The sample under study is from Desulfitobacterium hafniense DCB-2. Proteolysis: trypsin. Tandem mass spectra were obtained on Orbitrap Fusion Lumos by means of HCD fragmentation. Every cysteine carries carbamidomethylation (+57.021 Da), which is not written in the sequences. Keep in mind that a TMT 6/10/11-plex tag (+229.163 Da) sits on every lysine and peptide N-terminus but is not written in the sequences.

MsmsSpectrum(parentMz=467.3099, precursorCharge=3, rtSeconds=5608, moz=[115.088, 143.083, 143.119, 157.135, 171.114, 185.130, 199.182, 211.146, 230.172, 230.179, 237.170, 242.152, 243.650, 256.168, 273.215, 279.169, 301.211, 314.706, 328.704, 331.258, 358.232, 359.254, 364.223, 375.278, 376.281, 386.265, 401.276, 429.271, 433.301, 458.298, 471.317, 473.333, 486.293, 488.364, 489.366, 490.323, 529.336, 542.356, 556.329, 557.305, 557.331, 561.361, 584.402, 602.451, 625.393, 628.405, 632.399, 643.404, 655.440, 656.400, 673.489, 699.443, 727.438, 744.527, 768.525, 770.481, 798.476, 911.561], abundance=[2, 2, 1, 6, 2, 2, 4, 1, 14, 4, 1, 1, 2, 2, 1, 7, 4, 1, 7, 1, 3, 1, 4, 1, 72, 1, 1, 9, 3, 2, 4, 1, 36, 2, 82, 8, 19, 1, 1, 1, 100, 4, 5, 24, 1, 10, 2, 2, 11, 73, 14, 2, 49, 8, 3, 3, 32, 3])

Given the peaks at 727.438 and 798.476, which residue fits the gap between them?
The peaks are 71.038 apart, matching alanine (A) with residue mass 71.037.

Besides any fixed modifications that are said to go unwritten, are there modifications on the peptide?
No, nothing to report.

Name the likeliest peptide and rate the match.
AQGAVAALLK (prob. 99%)

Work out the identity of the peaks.
internal AA-CO: 115.088
internal AA: 143.083
internal AV-CO: 143.119
internal AL-CO: 157.135
internal AV: 171.114
internal AL: 185.130
tag ion: 230.172
internal AVA: 242.152
internal AAL: 256.168
a1+: 273.215
b1+: 301.211
y1-NH3+: 359.254
y1+: 376.281
a2+: 401.276
b2+: 429.271
a3+: 458.298
b3+: 486.293
y2+: 489.366
a4+: 529.336
b4+: 557.331
y3+: 602.451
a5+: 628.405
b5+: 656.400
y4+: 673.489
a6+: 699.443
b6+: 727.438
y5+: 744.527
a7+: 770.481
b7+: 798.476
b8+: 911.561

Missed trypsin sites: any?
Missed sites: 0.

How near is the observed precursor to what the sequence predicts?
+8.2 ppm, based on a calculated m/z of 467.3061.

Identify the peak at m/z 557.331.
The m/z 557.331 peak is b4+, meaning the first 4 residues (AQGA), charge 1+.

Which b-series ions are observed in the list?
b1, b2, b3, b4, b5, b6, b7 and b8.